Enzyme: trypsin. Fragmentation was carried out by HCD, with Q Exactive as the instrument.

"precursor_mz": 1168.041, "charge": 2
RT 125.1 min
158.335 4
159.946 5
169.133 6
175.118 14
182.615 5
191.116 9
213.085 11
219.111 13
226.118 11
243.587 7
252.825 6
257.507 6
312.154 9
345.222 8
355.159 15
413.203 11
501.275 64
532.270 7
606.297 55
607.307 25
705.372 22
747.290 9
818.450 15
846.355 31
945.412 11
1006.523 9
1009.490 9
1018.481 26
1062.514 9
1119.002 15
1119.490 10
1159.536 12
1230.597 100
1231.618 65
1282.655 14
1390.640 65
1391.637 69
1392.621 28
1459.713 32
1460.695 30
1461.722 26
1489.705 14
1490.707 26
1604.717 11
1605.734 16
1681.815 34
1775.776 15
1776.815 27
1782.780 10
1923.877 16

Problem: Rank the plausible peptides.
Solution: VPDTFGNDVC(cam)PAEDIVGTLC(cam)R
Confidence in the match: firm
Alternatives: none

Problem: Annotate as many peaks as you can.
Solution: 175.118 y1, 606.297 y5, 705.372 y6, 818.450 y7, 1062.514 y9, 1230.597 y11, 1390.640 y12, 1489.705 y13, 1604.717 y14, 1775.776 y16, 312.154 b3, 413.203 b4, 846.355 b8, 945.412 b9, 169.133 a2, 1159.536 precursor-NH3++, 1391.637 y12 M+1, 1605.734 y14 M+1

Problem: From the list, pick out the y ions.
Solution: y1, y5, y6, y7, y9, y11, y12, y13, y14 and y16.

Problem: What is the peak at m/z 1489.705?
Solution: mz=1489.705; ion=y13; description=the last 13 residues (VCPAEDIVGTLCR), charge 1+

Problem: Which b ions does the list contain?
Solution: b3, b4, b8 and b9.